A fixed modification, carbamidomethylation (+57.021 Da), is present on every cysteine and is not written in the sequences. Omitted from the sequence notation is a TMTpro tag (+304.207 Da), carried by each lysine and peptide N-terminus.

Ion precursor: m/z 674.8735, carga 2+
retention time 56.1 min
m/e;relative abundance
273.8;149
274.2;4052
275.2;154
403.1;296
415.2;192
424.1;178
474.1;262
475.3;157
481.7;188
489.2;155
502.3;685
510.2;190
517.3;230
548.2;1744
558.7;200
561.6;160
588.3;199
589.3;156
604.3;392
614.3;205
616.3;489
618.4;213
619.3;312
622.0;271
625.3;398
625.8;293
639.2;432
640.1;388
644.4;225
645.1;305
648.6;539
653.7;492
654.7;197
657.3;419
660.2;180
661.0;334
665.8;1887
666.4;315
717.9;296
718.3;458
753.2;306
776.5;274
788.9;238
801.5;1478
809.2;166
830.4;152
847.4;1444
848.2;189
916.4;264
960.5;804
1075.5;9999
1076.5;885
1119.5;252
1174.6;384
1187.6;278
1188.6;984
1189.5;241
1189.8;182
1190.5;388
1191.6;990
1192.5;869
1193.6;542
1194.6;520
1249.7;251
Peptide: GADAVEIDVR
Reliability: firm, 99%
Also possible: none found
Modifications: only the fixed ones | Chemical formula: C51[13C]7H98N14[15N]2O20 | Monoisotopic mass: 1347.7319 Da | Cleavages seen: 8 of 9 | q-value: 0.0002 | From protein: Glycerophosphoryl diester phosphodiesterase (KY5_5818, A0A291QH44) | Position in protein: 31-40 | Observed mass: 1347.732 Da | Residues the ladder does not order: G1-A2
Peak identities: 274.2 y2, 502.3 y4, 548.2 b3, 614.3 y5-NH3, 619.3 b4, 665.8 parent-H2O 2+, 718.3 b5, 801.5 y7, 847.4 b6, 916.4 y8, 960.5 b7, 1075.5 b8, 1076.5 b8 isotope, 1174.6 b9

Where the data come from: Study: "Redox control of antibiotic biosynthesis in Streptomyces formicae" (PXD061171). Sample: Streptomyces formicae. Experimental condition: material: whole-cell biomass; medium: SFM agar; time: 5 days growth. The digesting enzyme was trypsin. Measured on Orbitrap Eclipse (CID). Expect fragment mass errors of up to 0.5 m/z.